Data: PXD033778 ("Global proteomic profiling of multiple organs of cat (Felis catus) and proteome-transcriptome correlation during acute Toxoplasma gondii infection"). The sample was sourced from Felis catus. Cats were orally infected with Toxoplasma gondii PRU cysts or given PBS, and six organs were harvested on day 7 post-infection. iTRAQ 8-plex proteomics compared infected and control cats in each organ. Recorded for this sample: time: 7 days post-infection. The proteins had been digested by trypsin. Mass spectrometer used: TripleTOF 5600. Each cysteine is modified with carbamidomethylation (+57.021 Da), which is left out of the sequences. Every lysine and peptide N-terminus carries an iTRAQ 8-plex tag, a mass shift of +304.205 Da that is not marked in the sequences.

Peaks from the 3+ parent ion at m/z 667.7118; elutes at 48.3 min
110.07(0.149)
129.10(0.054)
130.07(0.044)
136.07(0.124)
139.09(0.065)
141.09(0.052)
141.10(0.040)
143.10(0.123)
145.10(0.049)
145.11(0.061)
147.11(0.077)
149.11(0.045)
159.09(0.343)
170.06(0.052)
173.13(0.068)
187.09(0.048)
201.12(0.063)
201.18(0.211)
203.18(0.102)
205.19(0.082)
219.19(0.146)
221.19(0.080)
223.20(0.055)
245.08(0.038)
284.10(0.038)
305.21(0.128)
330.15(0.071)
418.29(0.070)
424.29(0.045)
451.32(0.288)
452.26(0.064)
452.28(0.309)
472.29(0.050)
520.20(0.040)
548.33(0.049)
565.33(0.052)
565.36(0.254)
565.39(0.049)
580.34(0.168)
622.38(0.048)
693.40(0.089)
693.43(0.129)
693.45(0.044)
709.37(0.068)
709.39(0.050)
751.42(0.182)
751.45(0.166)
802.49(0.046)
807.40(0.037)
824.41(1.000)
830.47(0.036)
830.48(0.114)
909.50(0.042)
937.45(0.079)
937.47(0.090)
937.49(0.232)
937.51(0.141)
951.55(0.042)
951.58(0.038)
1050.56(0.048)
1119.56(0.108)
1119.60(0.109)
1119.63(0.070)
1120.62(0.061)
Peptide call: FQEDIISIWNK
How sure: firm
Modifications: only the fixed ones
Monoisotopic mass: 2000.1192 Da
Matched intensity: 48%
Bonds covered: 9 of 10
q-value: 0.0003
Protein's organism: Felis catus
Neutral mass: 2000.114 Da
Order taken from the database: S7-I8
Identified fragments: 451.32 -> y1, 565.36 -> y2, 751.45 -> y3, 951.55 -> y5, 452.28 -> b1, 580.34 -> b2, 709.39 -> b3, 824.41 -> b4, 937.49 -> b5, 1050.56 -> b6, 548.33 -> y2-NH3, 1119.60 -> b7-H2O, 424.29 -> a1, 909.50 -> a5, 173.13 -> internal IS-CO, 201.12 -> internal IS, 245.08 -> internal ED, 159.09 -> Imm-W